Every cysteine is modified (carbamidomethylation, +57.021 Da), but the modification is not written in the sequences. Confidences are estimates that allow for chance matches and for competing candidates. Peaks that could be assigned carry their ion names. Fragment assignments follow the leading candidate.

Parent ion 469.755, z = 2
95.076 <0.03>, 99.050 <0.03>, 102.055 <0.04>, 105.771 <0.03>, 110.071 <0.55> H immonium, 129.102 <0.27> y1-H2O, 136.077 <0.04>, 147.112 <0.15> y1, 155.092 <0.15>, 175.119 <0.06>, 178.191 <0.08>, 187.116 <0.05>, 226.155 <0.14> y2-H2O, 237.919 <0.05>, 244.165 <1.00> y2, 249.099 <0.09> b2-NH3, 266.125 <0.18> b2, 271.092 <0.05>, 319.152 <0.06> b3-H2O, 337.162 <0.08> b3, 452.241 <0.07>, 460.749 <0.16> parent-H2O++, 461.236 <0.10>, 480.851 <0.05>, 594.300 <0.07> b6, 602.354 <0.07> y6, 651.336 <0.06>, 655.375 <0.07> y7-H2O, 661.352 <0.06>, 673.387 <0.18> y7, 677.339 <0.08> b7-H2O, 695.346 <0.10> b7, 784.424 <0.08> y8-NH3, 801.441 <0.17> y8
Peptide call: HQALSGTPK - 99%
Modified residues: none | Elemental formula: C40H67N13O13 | Calculated monoisotopic mass: 937.4981 Da | Share of listed intensity explained: 79% | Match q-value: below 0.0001 | Taxon: Homo sapiens | Order not shown by the fragments: L4-G6

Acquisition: The sample is from Homo sapiens. Sample conditions: material: retinal pigment epithelium, organelle-enriched fraction; clinical group: early AMD (Minnesota Grading System stage 2). Digest: trypsin. MS instrument: Orbitrap Fusion Lumos.